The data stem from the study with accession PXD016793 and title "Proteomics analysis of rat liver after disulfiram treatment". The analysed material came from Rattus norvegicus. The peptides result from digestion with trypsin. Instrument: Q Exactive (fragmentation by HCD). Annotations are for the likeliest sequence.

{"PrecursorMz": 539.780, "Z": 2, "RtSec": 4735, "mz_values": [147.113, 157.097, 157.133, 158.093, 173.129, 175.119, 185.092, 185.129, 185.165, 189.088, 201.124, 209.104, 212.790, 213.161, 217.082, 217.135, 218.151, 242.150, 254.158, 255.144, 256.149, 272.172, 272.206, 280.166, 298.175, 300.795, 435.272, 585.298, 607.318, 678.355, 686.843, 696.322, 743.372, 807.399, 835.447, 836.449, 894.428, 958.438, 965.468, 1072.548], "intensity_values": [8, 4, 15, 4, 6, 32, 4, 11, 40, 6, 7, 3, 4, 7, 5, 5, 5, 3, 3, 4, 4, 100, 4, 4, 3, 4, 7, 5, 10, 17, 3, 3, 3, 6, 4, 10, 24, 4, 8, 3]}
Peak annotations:
ion	m/z
y1 +R	175.119
y3 +FL	435.272
y5 +GD	607.318
y6 +A	678.355
y7 +E	807.399
y8 +S	894.428
y9 +A	965.468
b2 +LA	185.129
y1-NH3	158.093
a2	157.133
Sequence: LASEAGDFLR
Assignment confidence: high, 99%
Other candidates: none found
PTMs: none | Elemental formula: C47H75N13O16 | Calculated monoisotopic mass: 1077.5455 Da | Intensity explained: 33% | Protein: Steryl-sulfatase (Sts, P15589) | Location: 263-272 | Protein's organism: Rattus norvegicus | Precursor neutral mass: 1077.545 Da | Order taken from the database: G6-D7, F8-L9